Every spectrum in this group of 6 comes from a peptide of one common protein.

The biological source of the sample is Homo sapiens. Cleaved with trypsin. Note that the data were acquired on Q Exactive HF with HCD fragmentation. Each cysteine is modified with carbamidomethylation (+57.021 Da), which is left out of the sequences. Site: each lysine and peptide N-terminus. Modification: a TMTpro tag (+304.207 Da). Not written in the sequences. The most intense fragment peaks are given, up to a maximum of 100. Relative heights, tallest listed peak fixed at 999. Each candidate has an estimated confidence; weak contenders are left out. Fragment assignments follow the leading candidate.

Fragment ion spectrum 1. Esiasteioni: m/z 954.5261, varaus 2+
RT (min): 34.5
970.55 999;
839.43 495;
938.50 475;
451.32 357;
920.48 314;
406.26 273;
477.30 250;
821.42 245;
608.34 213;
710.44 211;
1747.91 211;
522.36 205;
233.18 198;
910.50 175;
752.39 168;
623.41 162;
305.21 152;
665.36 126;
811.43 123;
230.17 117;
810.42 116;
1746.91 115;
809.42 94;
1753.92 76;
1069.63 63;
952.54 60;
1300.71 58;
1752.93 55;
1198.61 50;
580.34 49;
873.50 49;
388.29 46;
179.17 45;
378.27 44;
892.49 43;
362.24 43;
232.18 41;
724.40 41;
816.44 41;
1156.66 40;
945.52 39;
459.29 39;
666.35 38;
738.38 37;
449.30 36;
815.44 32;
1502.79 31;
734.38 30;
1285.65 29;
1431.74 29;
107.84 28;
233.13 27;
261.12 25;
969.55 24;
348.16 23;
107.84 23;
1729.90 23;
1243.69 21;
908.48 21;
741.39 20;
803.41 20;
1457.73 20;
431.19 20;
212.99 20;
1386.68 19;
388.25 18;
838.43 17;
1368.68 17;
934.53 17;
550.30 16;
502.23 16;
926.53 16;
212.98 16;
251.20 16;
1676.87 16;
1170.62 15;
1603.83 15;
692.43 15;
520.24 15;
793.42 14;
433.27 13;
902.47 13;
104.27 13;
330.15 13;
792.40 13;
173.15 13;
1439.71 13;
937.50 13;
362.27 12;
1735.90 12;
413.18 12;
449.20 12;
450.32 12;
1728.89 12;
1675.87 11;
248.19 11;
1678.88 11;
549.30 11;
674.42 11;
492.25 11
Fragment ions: [(451.32, "y1"), (522.36, "y2"), (623.41, "y3"), (710.44, "y4"), (873.50, "y5"), (970.55, "y6"), (1069.63, "y7"), (1156.66, "y8"), (1243.69, "y9"), (1300.71, "y10"), (1431.74, "y11"), (1502.79, "y12"), (406.26, "b1"), (477.30, "b2"), (608.34, "b3"), (665.36, "b4"), (752.39, "b5"), (839.43, "b6"), (938.50, "b7"), (1198.61, "b9"), (1285.65, "b10"), (1386.68, "b11"), (1457.73, "b12"), (692.43, "y4-18"), (952.54, "y6-18"), (459.29, "b2-18"), (734.38, "b5-18"), (821.42, "b6-18"), (920.48, "b7-18"), (1368.68, "b11-18"), (1439.71, "b12-18"), (378.27, "a1"), (449.30, "a2"), (580.34, "a3"), (724.40, "a5"), (811.43, "a6"), (910.50, "a7"), (1170.62, "a9"), (945.52, "parent-18^2"), (233.13, "internal PY-28"), (261.12, "internal PY"), (330.15, "internal PYS-18"), (348.16, "internal PYS"), (449.20, "internal PYST"), (520.24, "internal PYSTA"), (305.21, "cleaved tag")]
Best hit: TAMGSSVPYSTAK 99%

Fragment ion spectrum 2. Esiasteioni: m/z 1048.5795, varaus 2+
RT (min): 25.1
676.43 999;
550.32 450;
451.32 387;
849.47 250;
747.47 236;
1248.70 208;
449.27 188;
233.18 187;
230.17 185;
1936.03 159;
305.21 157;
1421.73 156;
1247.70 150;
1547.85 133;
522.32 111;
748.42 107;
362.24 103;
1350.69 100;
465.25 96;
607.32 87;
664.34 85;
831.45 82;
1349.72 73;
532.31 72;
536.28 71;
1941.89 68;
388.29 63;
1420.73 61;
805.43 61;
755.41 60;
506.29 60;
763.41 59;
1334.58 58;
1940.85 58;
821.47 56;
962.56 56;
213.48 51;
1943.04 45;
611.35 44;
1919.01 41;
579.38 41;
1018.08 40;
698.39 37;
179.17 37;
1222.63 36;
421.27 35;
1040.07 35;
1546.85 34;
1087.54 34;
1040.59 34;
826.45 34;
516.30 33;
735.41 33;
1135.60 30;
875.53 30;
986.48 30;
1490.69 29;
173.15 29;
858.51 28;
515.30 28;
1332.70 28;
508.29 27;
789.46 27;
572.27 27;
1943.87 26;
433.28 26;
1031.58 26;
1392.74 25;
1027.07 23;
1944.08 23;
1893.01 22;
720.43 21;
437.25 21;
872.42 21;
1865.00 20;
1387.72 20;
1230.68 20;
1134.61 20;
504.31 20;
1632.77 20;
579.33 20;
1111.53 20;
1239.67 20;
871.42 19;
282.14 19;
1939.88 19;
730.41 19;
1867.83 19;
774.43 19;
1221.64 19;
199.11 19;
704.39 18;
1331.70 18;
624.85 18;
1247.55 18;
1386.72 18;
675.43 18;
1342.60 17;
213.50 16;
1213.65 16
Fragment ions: [(451.32, "y1"), (579.38, "y2"), (676.43, "y3"), (747.47, "y4"), (875.53, "y5"), (962.56, "y6"), (1247.70, "y9"), (1546.85, "y12"), (362.24, "b1"), (449.27, "b2"), (550.32, "b3"), (748.42, "b5"), (849.47, "b6"), (1134.61, "b9"), (1221.64, "b10"), (1420.73, "b12"), (858.51, "y5-17"), (1031.58, "y7-18"), (516.30, "y7-18^2"), (1230.68, "y9-17"), (532.31, "b3-18"), (730.41, "b5-18"), (831.45, "b6-18"), (421.27, "a2"), (522.32, "a3"), (720.43, "a5"), (821.47, "a6"), (1040.07, "parent-17^2"), (199.11, "internal TP"), (572.27, "internal PTSSQA"), (305.21, "cleaved tag"), (1248.70, "y9 13C")]
Best hit: GSTPTTPTSSQAPQK 99%

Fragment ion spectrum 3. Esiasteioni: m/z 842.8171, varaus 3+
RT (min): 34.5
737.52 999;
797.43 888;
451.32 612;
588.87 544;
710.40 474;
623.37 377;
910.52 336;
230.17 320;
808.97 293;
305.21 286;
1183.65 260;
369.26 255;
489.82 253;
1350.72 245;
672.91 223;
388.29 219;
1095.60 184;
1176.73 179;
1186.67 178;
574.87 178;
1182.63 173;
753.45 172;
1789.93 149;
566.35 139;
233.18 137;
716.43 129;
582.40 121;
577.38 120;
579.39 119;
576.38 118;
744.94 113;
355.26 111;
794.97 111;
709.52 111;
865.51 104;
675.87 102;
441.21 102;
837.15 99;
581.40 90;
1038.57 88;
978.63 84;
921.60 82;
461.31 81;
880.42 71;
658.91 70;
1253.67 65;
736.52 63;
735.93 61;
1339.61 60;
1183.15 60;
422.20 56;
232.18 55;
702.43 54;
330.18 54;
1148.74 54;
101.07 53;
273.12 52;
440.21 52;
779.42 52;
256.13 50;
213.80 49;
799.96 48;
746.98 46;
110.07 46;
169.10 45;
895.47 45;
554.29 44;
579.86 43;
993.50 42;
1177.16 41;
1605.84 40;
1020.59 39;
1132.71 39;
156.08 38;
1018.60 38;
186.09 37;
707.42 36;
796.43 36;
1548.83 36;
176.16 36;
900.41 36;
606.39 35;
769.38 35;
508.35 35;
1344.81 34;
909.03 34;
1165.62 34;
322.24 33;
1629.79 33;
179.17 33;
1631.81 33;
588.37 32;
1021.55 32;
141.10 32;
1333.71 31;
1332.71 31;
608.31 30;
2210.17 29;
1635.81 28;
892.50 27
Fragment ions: [(451.32, "y1"), (566.35, "y2"), (623.37, "y3"), (710.40, "y4"), (797.43, "y5"), (910.52, "y6"), (1038.57, "y7"), (1095.60, "y8"), (1182.63, "y9"), (1253.67, "y10"), (1350.72, "y11"), (675.87, "y11^2"), (1548.83, "y13"), (1605.84, "y14"), (1789.93, "y16"), (895.47, "y16^2"), (737.52, "b1"), (369.26, "b1^2"), (921.60, "b3"), (461.31, "b3^2"), (978.63, "b4"), (489.82, "b4^2"), (1176.73, "b6"), (588.87, "b6^2"), (1344.81, "b8"), (672.91, "b8^2"), (716.43, "b9^2"), (744.94, "b10^2"), (808.97, "b11^2"), (865.51, "b12^2"), (909.03, "b13^2"), (779.42, "y5-18"), (892.50, "y6-18"), (1021.55, "y7-17"), (1332.71, "y11-18"), (579.86, "b6-18^2"), (707.42, "b9-18^2"), (735.93, "b10-18^2"), (799.96, "b11-18^2"), (709.52, "a1"), (1148.74, "a6"), (837.15, "parent-17^3"), (141.10, "internal PA-28"), (169.10, "internal PA"), (186.09, "internal GQ"), (256.13, "internal GPT"), (273.12, "internal SGQ"), (440.21, "internal PSGPT"), (441.21, "internal PASGQ"), (554.29, "internal PASGQL"), (101.07, "Imm-Q"), (305.21, "cleaved tag"), (1333.71, "y11-18 13C")]
Best hit: KPSGPTPASGQLSSGDK 99%

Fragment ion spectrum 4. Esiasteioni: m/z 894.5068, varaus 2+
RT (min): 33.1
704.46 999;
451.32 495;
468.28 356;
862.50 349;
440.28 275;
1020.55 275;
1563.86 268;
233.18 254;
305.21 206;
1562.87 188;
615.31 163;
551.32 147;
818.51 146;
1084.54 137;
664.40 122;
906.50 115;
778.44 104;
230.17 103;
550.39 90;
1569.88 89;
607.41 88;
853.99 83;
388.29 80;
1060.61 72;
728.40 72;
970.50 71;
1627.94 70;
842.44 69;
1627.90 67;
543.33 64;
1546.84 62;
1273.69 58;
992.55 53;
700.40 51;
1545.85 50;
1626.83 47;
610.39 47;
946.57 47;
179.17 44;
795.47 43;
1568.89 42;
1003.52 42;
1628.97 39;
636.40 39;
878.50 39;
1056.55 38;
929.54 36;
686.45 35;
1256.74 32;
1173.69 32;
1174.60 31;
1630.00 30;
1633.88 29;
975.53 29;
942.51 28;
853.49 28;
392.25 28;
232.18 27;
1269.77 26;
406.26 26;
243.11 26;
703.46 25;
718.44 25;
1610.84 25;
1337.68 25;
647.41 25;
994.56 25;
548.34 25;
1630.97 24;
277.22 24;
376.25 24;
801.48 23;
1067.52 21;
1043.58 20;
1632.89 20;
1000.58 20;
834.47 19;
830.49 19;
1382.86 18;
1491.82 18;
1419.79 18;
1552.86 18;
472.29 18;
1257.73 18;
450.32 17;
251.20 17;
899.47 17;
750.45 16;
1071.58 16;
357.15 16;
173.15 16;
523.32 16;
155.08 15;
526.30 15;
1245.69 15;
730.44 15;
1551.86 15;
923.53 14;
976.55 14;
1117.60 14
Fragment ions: [(451.32, "y1"), (550.39, "y2"), (607.41, "y3"), (704.46, "y4"), (818.51, "y5"), (946.57, "y6"), (1060.61, "y7"), (1173.69, "y8"), (468.28, "b1"), (615.31, "b2"), (728.40, "b3"), (842.44, "b4"), (970.50, "b5"), (1084.54, "b6"), (1337.68, "b9"), (686.45, "y4-18"), (801.48, "y5-17"), (929.54, "y6-17"), (1043.58, "y7-17"), (551.32, "b2-64"), (664.40, "b3-64"), (778.44, "b4-64"), (906.50, "b5-64"), (1020.55, "b6-64"), (1067.52, "b6-17"), (1117.60, "b7-64"), (1273.69, "b9-64"), (440.28, "a1"), (700.40, "a3"), (942.51, "a5"), (1056.55, "a6"), (862.50, "parent-64^2"), (155.08, "internal PG"), (243.11, "internal NQ"), (357.15, "internal NQN"), (305.21, "cleaved tag")]
Best hit: YM(ox)INQNPGVK 99%

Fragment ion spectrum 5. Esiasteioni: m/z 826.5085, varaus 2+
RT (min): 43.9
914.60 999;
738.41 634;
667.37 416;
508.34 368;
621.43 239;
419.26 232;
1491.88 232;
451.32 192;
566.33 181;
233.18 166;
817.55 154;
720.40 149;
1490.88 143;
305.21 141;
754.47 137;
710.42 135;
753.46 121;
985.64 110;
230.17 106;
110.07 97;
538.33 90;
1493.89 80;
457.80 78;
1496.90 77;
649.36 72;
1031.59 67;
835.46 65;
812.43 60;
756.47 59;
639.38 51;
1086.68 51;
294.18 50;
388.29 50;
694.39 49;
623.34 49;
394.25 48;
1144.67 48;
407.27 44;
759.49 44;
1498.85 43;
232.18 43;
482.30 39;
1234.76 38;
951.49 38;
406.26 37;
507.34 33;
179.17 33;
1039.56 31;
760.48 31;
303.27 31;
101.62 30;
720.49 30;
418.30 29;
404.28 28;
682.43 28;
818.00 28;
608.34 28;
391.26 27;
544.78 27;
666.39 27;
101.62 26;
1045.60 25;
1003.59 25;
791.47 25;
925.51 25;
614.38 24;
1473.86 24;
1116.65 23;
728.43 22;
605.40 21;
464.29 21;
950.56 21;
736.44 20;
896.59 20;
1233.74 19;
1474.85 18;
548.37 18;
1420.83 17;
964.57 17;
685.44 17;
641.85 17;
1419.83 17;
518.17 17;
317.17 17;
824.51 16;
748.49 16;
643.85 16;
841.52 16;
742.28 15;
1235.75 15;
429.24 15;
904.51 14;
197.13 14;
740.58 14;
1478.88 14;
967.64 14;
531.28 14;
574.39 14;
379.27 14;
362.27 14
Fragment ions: [(451.32, "y1"), (508.34, "y2"), (621.43, "y3"), (720.49, "y4"), (817.55, "y5"), (914.60, "y6"), (457.80, "y6^2"), (985.64, "y7"), (1086.68, "y8"), (1233.74, "y9"), (419.26, "b1"), (566.33, "b2"), (667.37, "b3"), (738.41, "b4"), (835.46, "b5"), (1031.59, "b7"), (1144.67, "b8"), (649.36, "b3-18"), (720.40, "b4-18"), (391.26, "a1"), (538.33, "a2"), (639.38, "a3"), (710.42, "a4"), (1003.59, "a7"), (818.00, "parent-17^2"), (197.13, "internal PV"), (294.18, "internal PPV"), (407.27, "internal PPVL"), (464.29, "internal PPVLG"), (305.21, "cleaved tag")]
Best hit: NFTAPPVLGK 99%

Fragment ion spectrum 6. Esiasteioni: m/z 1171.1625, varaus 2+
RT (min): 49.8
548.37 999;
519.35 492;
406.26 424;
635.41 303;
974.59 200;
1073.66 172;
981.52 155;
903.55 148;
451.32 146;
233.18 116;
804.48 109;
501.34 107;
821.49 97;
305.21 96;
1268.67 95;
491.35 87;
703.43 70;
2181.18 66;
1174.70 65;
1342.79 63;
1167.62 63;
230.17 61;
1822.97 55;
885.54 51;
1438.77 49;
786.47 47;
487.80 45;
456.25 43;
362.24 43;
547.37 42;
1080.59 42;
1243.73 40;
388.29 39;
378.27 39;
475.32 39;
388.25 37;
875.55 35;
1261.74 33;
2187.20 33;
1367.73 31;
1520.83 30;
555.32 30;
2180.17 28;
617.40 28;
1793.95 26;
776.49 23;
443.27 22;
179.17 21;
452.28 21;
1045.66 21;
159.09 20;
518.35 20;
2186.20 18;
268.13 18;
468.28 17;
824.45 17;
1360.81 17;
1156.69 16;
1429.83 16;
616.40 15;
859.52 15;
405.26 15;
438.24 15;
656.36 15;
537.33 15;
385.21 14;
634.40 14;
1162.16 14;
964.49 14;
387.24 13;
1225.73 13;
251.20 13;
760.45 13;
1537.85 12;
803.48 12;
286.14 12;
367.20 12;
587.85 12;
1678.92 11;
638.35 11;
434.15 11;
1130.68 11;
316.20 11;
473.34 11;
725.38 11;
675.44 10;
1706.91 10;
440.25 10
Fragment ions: [(451.32, "y1"), (548.37, "y2"), (635.41, "y3"), (821.49, "y4"), (981.52, "y5"), (1080.59, "y6"), (1167.62, "y7"), (1268.67, "y8"), (1367.73, "y9"), (1438.77, "y10"), (1537.85, "y11"), (1822.97, "y14"), (406.26, "b1"), (519.35, "b2"), (616.40, "b3"), (703.43, "b4"), (804.48, "b5"), (903.55, "b6"), (974.59, "b7"), (1073.66, "b8"), (1174.70, "b9"), (1261.74, "b10"), (1360.81, "b11"), (1520.83, "b12"), (1706.91, "b13"), (1793.95, "b14"), (617.40, "y3-18"), (803.48, "y4-18"), (964.49, "y5-17"), (501.34, "b2-18"), (786.47, "b5-18"), (885.54, "b6-18"), (1156.69, "b9-18"), (1243.73, "b10-18"), (1342.79, "b11-18"), (378.27, "a1"), (491.35, "a2"), (675.44, "a4"), (776.49, "a5"), (875.55, "a6"), (1045.66, "a8"), (1678.92, "a13"), (1162.16, "parent-18^2"), (268.13, "internal PST-18"), (286.14, "internal PST"), (385.21, "internal PSTV"), (434.15, "internal CWS"), (456.25, "internal PSTVA"), (555.32, "internal PSTVAV"), (159.09, "Imm-W"), (305.21, "cleaved tag")]
Best hit: TLPSTVAVTSVCWSPK 99%

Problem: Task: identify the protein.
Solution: Nuclear pore complex protein Nup214 (NUP214, P35658).